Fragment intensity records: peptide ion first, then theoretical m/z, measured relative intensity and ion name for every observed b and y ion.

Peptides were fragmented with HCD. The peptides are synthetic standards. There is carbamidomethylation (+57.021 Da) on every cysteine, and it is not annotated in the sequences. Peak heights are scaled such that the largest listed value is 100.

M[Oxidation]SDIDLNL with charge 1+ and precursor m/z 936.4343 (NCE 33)
BEGIN PEAKS
235.075=50 [b2]
246.145=7 [y2]
350.102=100 [b3]
463.186=23 [b4]
578.213=52 [b5]
691.297=11 [b6]
805.340=2 [b7]
END PEAKS

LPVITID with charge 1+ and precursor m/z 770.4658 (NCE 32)
BEGIN PEAKS
211.144=36 [b2]
247.129=10 [y2]
310.213=100 [b3]
423.297=23 [b4]
461.261=3 [y4]
524.344=22 [b5]
637.428=2 [b6]
657.382=3 [y6]
END PEAKS

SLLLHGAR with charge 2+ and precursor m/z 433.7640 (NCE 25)
BEGIN PEAKS
175.119=5 [y1]
201.123=59 [b2]
220.622=21 [y4++]
246.156=2 [y2]
277.164=23 [y5++]
303.178=36 [y3]
314.207=54 [b3]
333.706=78 [y6++]
390.248=14 [y7++]
427.292=5 [b4]
440.236=100 [y4]
553.320=86 [y5]
564.350=9 [b5]
621.372=1 [b6]
666.405=83 [y6]
692.409=2 [b7]
END PEAKS

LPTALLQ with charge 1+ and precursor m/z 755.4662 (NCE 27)
BEGIN PEAKS
147.076=7 [y1]
211.144=8 [b2]
260.160=10 [y2]
312.192=6 [b3]
373.245=3 [y3]
383.229=69 [b4]
444.282=5 [y4]
496.313=100 [b5]
545.329=2 [y5]
609.397=63 [b6]
642.382=17 [y6]
END PEAKS

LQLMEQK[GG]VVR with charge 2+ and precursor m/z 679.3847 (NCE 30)
BEGIN PEAKS
175.119=15 [y1]
242.150=78 [b2]
274.187=9 [y2]
355.234=26 [b3]
373.256=9 [y3]
436.751=2 [y6++]
486.274=3 [b4]
502.271=3 [y7++]
558.813=11 [y8++]
615.394=11 [y4]
622.843=5 [y9++]
743.452=21 [y5]
872.495=51 [y6]
985.514=3 [b7]
1003.535=68 [y7]
1116.619=100 [y8]
END PEAKS

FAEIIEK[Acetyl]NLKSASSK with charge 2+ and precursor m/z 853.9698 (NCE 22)
BEGIN PEAKS
147.113=29 [y1]
234.145=18 [y2]
321.177=23 [y3]
348.155=77 [b3]
461.239=74 [b4]
479.246=57 [y5]
574.324=18 [b5]
607.341=24 [y6]
623.854=26 [y11++]
680.396=24 [y12++]
703.366=19 [b6]
744.917=71 [y13++]
834.468=31 [y8]
1004.573=33 [y9]
1100.599=26 [b9]
1133.616=100 [y10]
1246.700=72 [y11]
END PEAKS

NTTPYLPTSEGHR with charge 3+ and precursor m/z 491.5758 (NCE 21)
BEGIN PEAKS
216.098=35 [b2]
293.141=3 [y5++]
317.146=4 [b3]
369.199=4 [y3]
392.191=27 [y7++]
448.733=7 [y8++]
498.242=2 [y4]
530.265=4 [y9++]
577.262=3 [b5]
578.791=100 [y10++]
585.274=7 [y5]
629.315=64 [y11++]
679.839=3 [y12++]
686.322=4 [y6]
690.346=1 [b6]
783.374=30 [y7]
896.458=4 [y8]
1059.522=1 [y9]
END PEAKS